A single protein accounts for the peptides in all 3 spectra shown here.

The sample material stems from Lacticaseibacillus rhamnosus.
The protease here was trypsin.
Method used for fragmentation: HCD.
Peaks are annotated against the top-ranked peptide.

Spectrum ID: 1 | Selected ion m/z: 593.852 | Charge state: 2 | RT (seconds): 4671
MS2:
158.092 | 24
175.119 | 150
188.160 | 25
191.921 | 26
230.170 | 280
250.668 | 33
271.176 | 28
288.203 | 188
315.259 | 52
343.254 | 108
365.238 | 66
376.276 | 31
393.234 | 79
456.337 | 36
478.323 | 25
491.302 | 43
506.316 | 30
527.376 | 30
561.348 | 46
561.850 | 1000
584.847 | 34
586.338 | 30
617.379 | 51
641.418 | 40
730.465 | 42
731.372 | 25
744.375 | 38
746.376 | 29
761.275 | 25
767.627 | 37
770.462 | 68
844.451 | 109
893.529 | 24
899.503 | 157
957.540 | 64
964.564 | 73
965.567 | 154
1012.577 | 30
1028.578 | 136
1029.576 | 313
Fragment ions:
175.119	y1
288.203	y2
731.372	y6
844.451	y7
343.254	b1
456.337	b2
527.376	b3
641.418	b4
770.462	b5
899.503	b6
158.092	y1-NH3
271.176	y2-NH3
315.259	a1
584.847	parent-H2O²⁺
230.170	intact tag
Proposed peptides:
  [+229.1629]-ILANEEIR [99%]

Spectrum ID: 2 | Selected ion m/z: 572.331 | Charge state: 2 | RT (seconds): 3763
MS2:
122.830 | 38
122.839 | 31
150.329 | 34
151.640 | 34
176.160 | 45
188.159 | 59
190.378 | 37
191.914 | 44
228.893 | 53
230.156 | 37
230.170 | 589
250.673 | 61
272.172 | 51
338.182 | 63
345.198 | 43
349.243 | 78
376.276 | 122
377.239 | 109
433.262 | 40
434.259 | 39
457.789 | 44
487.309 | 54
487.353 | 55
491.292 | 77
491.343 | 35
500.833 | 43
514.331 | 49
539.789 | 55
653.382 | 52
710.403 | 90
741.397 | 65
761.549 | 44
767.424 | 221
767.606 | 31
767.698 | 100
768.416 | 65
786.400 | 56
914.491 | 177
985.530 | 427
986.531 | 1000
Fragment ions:
376.276	y1
653.382	y4
710.403	y5
767.424	y6
377.239	b1
434.259	b2
349.243	a1
230.170	intact tag
Proposed peptides:
  [+229.1629]-FGGGGYK[+229.1629] [99%]

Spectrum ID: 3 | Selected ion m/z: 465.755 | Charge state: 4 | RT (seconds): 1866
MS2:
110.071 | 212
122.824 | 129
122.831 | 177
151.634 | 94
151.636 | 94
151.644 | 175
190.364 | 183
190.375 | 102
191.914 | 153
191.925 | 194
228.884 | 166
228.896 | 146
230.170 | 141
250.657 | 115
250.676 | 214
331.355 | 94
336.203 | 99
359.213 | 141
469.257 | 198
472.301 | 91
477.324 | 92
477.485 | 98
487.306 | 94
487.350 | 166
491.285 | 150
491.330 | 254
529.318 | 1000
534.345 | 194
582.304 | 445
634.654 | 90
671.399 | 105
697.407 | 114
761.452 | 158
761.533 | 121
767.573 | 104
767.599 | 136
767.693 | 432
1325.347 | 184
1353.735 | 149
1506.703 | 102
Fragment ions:
477.324	y2
534.345	y3
671.399	y4
336.203	y4²⁺
469.257	y6²⁺
582.304	y8²⁺
359.213	b1
472.301	b2
529.318	b3
697.407	b5
110.071	immonium H
230.170	intact tag
Proposed peptides:
  [+229.1629]-ELGPAPEHEHGTK[+229.1629] [99%]

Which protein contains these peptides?
DNA gyrase subunit B (gyrB, A0AAP8J1P1).

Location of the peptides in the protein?
FGGGGYK (117-123), ELGPAPEHEHGTK (169-181), ILANEEIR (478-485).

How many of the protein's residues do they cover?
The sequence coverage is 28 of 653 residues, equal to 4%.